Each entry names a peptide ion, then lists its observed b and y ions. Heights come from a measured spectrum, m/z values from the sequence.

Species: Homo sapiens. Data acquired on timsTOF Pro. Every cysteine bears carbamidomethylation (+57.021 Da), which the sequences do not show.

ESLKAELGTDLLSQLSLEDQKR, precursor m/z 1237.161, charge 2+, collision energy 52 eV
(431.272, 100) = y3
(529.298, 21) = b5
(546.299, 32) = y4
(658.341, 11) = b6
(675.342, 39) = y5
(771.425, 35) = b7
(788.426, 27) = y6
(828.446, 20) = b8
(875.458, 39) = y7
(988.542, 23) = y8
(1044.521, 26) = b10
(1157.605, 27) = b11
(1203.633, 47) = y10
(1270.689, 21) = b12

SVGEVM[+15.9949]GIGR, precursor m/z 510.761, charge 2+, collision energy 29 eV
(232.140, 25) = y2
(244.129, 27) = b3
(345.224, 19) = y3
(373.172, 20) = b4
(402.246, 31) = y4
(472.240, 21) = b5
(549.281, 62) = y5
(648.350, 74) = y6
(777.392, 16) = y7
(834.414, 100) = y8
(846.403, 10) = b9
(933.482, 4) = y9

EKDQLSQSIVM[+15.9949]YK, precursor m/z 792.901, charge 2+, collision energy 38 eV
(310.176, 58) = y2
(373.172, 78) = b3
(457.212, 45) = y3
(501.230, 49) = b4
(556.280, 81) = y4
(614.314, 75) = b5
(669.364, 25) = y5
(701.346, 69) = b6
(756.396, 85) = y6
(829.405, 100) = b7
(884.455, 90) = y7
(916.437, 29) = b8
(971.487, 56) = y8
(1029.521, 44) = b9
(1084.571, 22) = y9
(1275.625, 30) = b11
(1327.656, 50) = y11